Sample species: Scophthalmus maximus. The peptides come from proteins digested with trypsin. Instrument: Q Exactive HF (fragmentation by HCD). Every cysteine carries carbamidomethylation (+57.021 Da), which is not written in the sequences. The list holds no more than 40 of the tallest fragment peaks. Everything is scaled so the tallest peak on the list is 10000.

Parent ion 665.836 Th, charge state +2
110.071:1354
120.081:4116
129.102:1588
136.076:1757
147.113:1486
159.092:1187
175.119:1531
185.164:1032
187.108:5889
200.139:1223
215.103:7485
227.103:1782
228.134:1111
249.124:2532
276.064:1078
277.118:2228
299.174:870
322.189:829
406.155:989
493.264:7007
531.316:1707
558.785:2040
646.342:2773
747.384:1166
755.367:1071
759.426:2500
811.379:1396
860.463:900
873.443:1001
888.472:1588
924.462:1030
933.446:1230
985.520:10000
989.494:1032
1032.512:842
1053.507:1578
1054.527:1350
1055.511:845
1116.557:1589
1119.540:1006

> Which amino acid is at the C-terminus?
Lysine, written K.

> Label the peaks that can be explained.
ion	m/z
y1	147.113
y5	531.316
y6	646.342
y7	759.426
y8	888.472
y9	985.520
y9^2	493.264
y10	1116.557
y10^2	558.785
b2	215.103
y1-18	129.102
a2	187.108
int. PE	227.103

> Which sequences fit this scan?
DVMPEIN(+0.98)GVLDK - very likely, 90%

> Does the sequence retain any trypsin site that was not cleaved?
Missed cleavages: none.

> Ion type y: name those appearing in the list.
y1, y5, y6, y7, y8, y9 and y10.